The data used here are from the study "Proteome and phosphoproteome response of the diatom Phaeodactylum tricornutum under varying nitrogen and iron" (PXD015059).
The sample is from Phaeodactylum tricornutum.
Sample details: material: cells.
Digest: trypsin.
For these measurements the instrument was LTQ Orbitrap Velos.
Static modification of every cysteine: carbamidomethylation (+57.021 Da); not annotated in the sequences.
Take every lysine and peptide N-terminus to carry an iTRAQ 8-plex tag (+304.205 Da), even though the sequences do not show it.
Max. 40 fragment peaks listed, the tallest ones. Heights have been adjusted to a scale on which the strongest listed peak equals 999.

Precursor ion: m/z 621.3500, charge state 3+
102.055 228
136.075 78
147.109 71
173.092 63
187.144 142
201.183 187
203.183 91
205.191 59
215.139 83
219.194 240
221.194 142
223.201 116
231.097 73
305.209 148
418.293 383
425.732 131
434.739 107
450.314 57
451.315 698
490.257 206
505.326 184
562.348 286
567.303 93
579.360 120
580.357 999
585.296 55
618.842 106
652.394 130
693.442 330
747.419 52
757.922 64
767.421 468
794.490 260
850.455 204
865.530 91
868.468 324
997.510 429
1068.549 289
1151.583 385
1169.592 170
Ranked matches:
1) LSFDTEATIEK	almost certain, 99%
PTMs: only the fixed ones; Precursor error: -0.7 ppm; Matched intensity: 76%; Bond coverage: 10 of 10; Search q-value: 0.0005; Protein match: Transaldolase (PTTT1_LOCUS7228, A0A8J9X1Q8); Precursor neutral mass: 1861.028 Da; Order taken from the database: none
Matched peaks:
Imm-E	102.055
internal AT	173.092
internal TI-CO	187.144
internal TI	215.139
internal TE	231.097
tag ion	305.209
b1	418.293
y1	451.315
b2	505.326
y2-H2O	562.348
y2	580.357
b3	652.394
y3	693.442
b4	767.421
y4	794.490
b5-H2O	850.455
y5	865.530
b5	868.468
b6	997.510
b7	1068.549
b8-H2O	1151.583
b8	1169.592